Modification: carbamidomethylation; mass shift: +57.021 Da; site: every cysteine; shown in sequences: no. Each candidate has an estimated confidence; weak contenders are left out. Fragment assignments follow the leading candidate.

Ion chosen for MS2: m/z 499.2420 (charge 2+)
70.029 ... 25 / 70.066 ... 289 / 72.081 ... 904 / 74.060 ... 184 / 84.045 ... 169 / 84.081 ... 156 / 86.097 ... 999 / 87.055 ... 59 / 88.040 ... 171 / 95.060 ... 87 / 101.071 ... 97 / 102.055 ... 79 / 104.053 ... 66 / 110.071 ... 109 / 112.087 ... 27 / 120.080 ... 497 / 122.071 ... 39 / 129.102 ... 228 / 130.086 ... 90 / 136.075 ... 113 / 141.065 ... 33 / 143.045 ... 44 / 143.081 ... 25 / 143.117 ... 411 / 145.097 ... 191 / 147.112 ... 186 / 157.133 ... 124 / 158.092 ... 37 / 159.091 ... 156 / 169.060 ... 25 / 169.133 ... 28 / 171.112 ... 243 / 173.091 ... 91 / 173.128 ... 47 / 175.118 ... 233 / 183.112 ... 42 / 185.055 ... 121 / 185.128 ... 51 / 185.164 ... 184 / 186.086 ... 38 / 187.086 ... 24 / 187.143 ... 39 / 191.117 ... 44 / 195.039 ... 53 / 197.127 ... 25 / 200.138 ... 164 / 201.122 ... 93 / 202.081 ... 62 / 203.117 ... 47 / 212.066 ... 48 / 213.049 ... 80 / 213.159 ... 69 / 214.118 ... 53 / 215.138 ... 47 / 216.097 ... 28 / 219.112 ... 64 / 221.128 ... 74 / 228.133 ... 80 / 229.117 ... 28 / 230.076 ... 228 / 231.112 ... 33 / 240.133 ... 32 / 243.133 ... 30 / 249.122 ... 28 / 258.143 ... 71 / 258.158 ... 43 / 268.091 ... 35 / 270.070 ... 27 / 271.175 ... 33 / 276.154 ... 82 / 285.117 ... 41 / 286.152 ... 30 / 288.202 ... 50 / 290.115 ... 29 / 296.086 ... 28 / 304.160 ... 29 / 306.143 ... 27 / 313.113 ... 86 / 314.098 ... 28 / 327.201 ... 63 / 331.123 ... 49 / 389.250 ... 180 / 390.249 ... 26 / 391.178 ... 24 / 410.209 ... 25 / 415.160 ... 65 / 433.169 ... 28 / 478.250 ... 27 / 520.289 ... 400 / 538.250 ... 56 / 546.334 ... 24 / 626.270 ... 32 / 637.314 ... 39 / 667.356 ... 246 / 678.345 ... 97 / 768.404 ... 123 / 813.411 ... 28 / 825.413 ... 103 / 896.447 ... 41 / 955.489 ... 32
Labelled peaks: 175.118 (y1), 288.202 (y2), 389.250 (y3), 520.289 (y4), 667.356 (y5), 768.404 (y6), 230.076 (b2), 331.123 (b3), 158.092 (y1-NH3), 271.175 (y2-NH3), 212.066 (b2-H2O), 213.049 (b2-NH3), 313.113 (b3-H2O), 314.098 (b3-NH3), 88.040 (a1), 202.081 (a2), 74.060 (T immonium), 86.097 (L/I immonium), 87.055 (N immonium), 104.053 (M immonium), 112.087 (R-NH3 immonium), 120.080 (F immonium)
Peptide: DNTFMTLR [very high, 99%]
Modified residues: none
Formula: C42H68N12O14S
Calculated monoisotopic mass: 996.4699 Da
Precursor error: -0.4 ppm
Explained intensity: 37%
Cleavages seen: 6 of 7
Order taken from the database: D1-N2

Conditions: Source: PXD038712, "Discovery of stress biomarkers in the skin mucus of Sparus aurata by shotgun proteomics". Source species: Sparus aurata. Sample details: material: skin mucus; treatment: hypoxia. Digestion: trypsin. Acquisition instrument: Q Exactive.